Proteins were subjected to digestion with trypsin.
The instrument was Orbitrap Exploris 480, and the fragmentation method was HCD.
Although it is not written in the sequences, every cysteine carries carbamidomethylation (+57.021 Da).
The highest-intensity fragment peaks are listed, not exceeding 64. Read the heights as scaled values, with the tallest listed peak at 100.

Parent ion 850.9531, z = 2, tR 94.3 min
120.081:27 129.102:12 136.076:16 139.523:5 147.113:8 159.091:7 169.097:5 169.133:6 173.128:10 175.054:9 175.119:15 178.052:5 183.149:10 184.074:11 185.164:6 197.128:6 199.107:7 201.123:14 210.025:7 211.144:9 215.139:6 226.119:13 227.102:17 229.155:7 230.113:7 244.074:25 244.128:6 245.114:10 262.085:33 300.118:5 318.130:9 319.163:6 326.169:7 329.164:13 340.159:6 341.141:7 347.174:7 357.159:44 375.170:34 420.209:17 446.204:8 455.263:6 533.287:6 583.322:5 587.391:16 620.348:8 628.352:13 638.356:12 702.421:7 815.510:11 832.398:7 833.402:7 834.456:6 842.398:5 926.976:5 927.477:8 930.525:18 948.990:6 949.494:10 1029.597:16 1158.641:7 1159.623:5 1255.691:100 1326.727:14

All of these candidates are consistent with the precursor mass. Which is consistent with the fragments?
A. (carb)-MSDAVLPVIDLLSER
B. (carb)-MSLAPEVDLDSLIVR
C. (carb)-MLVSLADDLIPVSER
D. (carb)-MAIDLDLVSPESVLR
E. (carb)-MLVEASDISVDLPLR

Option B.

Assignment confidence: 85%
Fragment assignments: y11 1255.69 | b3-H2O 357.16 | b3 375.17 | b2 262.09 | b2-H2O 244.07 | y8 930.53 | internal PE 227.10 | y5 587.39 | y9 1029.60 | y1 175.12 | y12 1326.73 | internal SL 201.12 | y11²⁺ 628.35 | y7 815.51 | internal SL-CO 173.13 | b1 175.05 | b4 446.20 | a3 347.17 | internal PEV 326.17 | y10 1158.64 | internal PE-CO 199.11 | y6 702.42 | internal AP 169.10